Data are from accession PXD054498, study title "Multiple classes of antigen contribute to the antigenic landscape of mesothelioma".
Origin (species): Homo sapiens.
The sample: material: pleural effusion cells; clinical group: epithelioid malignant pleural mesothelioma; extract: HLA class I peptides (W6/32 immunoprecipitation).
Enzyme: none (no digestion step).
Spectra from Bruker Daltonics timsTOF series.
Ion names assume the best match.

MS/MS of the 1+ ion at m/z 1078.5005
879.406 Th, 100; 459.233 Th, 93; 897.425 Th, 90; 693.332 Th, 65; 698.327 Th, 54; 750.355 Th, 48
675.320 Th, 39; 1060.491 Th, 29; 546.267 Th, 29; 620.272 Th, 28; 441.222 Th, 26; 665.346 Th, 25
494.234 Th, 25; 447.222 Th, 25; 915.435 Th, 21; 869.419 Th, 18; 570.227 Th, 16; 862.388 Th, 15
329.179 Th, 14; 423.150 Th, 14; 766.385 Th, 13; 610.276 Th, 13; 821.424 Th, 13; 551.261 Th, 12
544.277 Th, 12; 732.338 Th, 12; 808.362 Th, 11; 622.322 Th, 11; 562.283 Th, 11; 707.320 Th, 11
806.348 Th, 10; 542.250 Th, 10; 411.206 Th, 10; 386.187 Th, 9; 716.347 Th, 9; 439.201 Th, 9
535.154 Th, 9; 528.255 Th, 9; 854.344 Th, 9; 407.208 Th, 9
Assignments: 620.272 is y5+; 879.406 is y7+; 459.233 is b4+; 546.267 is b5+; 693.332 is b6+; 750.355 is b7+; 897.425 is b8+; 862.388 is y7-NH3+; 441.222 is b4-H2O+; 528.255 is b5-H2O+; 675.320 is b6-H2O+; 732.338 is b7-H2O+; 665.346 is a6+; 869.419 is a8+; 1060.491 is precursor-H2O+; 439.201 is internal-SFGF; 494.234 is internal-KMSF
ID: AQKMSFGFY
Probability correct: 99%
Monoisotopic mass: 1077.4954 Da; Precursor mass error: -2.0 ppm; Source protein: Uncharacterized protein KIAA0930 (KIAA0930, Q6ICG6); Location: 227-235; Organism: Homo sapiens; Precursor neutral mass: 1077.493 Da